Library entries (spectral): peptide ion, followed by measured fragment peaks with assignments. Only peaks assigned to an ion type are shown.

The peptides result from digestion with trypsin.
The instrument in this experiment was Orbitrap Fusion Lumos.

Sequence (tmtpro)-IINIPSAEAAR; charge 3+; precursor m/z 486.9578
175.119 7 y1
185.092 7 internal-PS
272.124 5 internal-AEA
305.213 12 cleaved tag
317.193 10 y3
351.182 19 y7++
385.171 5 internal-PSAE
390.302 15 a1
418.298 50 b1
446.236 5 y4
517.272 14 y5
531.382 42 b2
604.304 45 y6
617.429 13 a3
645.424 100 b3
683.347 9 y7-H2O
701.356 88 y7
758.508 9 b4
814.436 4 y8
Posterior probability: 99%

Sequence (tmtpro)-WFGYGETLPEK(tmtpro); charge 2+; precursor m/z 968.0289
305.214 24 cleaved tag
451.319 49 y1
463.299 17 a1
491.293 43 b1
638.362 21 b2
677.414 100 y3
695.383 10 b3
790.498 19 y4
891.544 11 y5
915.472 10 b5
959.025 12 precursor-H2O++
1044.513 29 b6
1145.557 25 b7
1240.632 18 b8-H2O
1258.644 28 b8
1297.686 16 y9
1444.766 9 y10
Posterior probability: 99%

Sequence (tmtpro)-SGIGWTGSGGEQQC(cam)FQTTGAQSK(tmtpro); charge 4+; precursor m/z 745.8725
159.091 27 imm W
257.124 7 internal-QQ
305.214 8 cleaved tag
324.703 17 y3-H2O++
392.246 8 b1
436.164 7 internal-QC(cam)F
449.268 19 b2
451.319 51 y1
534.356 11 a3
538.352 100 y2
562.352 48 b3
619.373 90 b4
649.382 17 y3-NH3
666.410 41 y3
737.448 13 y4
794.469 38 y5
805.453 41 b5
895.515 17 y6
906.500 23 b6
963.519 10 b7
996.564 18 y7
1050.555 10 b8
1107.576 8 b9
1124.620 7 y8
1293.636 8 b11
Posterior probability: 99%

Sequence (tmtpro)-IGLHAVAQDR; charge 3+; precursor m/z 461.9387
110.071 76 imm H
175.119 26 y1
209.103 7 internal-HA
273.119 5 y2-NH3
305.214 11 cleaved tag
363.234 39 b4++
398.706 17 y7++
398.753 22 b5++
418.298 17 b1
475.319 65 b2
489.241 34 y4
560.408 32 a3
588.310 57 y5
588.403 100 b3
659.346 91 y6
796.405 16 y7
966.510 12 y9
Posterior probability: 99%

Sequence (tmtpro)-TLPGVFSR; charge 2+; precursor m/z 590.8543
175.119 72 y1
245.124 20 y2-NH3
254.150 24 internal-PGV
262.150 12 y2
305.213 16 cleaved tag
392.192 35 y3-NH3
401.218 22 internal-PGVF
406.261 56 b1
491.350 15 a2
519.346 92 b2
581.849 49 precursor-H2O++
645.334 61 y6-NH3
662.361 100 y6
673.420 92 b4
758.417 15 y7-NH3
772.487 77 b5
775.445 42 y7
919.551 16 b6
Posterior probability: 99%